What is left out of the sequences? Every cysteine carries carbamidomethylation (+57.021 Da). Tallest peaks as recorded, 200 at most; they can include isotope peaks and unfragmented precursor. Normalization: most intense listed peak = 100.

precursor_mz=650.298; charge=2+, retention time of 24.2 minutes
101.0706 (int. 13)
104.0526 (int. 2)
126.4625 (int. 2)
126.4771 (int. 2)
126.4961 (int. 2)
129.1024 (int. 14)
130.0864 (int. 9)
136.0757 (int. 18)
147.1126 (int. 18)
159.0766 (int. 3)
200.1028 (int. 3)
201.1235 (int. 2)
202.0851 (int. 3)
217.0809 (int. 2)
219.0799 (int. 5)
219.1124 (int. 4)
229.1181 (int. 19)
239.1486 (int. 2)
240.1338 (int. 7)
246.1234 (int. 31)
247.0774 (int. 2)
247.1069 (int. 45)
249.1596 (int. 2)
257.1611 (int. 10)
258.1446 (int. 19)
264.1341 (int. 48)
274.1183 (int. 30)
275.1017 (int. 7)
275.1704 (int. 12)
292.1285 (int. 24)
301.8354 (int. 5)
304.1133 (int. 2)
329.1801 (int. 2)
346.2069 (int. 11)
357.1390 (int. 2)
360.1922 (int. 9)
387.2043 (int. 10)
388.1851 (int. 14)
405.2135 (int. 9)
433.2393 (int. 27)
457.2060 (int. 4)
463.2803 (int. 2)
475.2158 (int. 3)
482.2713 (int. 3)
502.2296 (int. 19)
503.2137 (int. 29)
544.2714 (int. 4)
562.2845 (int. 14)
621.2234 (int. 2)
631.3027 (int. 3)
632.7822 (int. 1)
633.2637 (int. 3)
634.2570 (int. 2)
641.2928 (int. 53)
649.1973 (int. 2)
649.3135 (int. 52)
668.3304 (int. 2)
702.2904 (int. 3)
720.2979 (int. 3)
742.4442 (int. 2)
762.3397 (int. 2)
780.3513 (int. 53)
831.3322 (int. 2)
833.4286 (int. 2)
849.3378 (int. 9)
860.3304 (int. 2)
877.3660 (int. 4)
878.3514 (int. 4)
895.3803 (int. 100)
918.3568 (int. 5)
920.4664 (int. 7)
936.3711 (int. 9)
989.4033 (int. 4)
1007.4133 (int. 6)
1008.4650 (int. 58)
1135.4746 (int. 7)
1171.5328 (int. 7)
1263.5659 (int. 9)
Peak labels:
ion	m/z
y_8	895.3803
y_9	1008.4650
y_7	780.3513
parent-H2O^2	641.2928
a_2	264.1341
b_2-H2O	274.1183
b_4-NH3	503.2137
y_4	433.2393
b_2	292.1285
y_2-NH3	258.1446
int(ID)	229.1181
b_4-H2O	502.2296
immonium Y	136.0757
y_1	147.1126
y_5	562.2845
b_3-NH3	388.1851
y_1-H2O	129.1024
a_1	101.0706
y_2	275.1704
y_3	346.2069
y_2-H2O	257.1611
b_3-H2O	387.2043
b_8-H2O	936.3711
b_3	405.2135
y_1-NH3	130.0864
b_7-H2O	849.3378
b_10-H2O	1135.4746
b_2-NH3	275.1017
y_10	1171.5328
b_9-H2O	1007.4133
int(MS)	219.0799
y_8-H2O	877.3660
y_8-NH3	878.3514
y_5-H2O	544.2714
int(AQ)	200.1028
b_6-H2O	720.2979
y_6-H2O	631.3027
int(SA)	159.0766
b_5-H2O	633.2637
y_7-H2O	762.3397
immonium M	104.0526
y_3-NH3	329.1801
int(SE)	217.0809
b_5-NH3	634.2570
int(SES)	304.1133
int(ID-CO)	201.1235
Possible identities: {"QYIDMSESAQK": 0.99}
Elemental formula: C54H86N14O21S
Calculated mass: 1298.5813 Da
Intensity explained: 76%
Bonds covered: 9 of 10
Protein's organism: Sordaria macrospora
Observed mass: 1298.581 Da
Order not fixed by the main ion series: M5-S6

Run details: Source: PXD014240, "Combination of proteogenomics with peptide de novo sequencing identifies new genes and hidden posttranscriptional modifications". The sample analysed here came from Sordaria macrospora. Conditions of this sample: strain: R19027 (wild type); genotype: wild type; genome: PRJNA391581; material: mycelium; time: 7 days; medium: BMM liquid medium; method: trypsin digestion, pH 8. For digestion, trypsin was used.